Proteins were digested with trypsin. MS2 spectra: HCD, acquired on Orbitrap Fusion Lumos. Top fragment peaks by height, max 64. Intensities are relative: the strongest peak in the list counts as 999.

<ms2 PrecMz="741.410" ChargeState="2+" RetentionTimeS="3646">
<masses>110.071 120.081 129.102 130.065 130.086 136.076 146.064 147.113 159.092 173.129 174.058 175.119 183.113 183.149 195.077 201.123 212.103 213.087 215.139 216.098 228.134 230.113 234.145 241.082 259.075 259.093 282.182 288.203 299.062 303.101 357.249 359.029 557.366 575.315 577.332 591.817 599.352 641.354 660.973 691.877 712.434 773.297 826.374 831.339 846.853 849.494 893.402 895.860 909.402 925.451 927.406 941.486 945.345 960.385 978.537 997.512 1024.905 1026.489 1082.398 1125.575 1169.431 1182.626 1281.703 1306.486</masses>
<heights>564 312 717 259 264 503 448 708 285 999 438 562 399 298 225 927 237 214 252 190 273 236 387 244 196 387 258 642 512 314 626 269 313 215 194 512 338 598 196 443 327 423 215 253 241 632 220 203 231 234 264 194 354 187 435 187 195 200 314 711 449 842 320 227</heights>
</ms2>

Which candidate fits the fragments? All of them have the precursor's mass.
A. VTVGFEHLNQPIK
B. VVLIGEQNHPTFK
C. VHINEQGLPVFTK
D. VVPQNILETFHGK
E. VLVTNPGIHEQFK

A, sequence VTVGFEHLNQPIK.

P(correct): 99%
Fragment annotation: immonium H at 110.07, immonium F at 120.08, y1-18 at 129.10, y1-17 at 130.09, y1 at 147.11, a2 at 173.13, b2-18 at 183.11, b2 at 201.12, internal LN at 228.13, b3-18 at 282.18, y3 at 357.25, y10^2 at 591.82, y5 at 599.35, y11^2 at 641.35, y12^2 at 691.88, y6 at 712.43, y7 at 849.49, y8 at 978.54, b9 at 997.51, b10 at 1125.58, y10 at 1182.63, y11 at 1281.70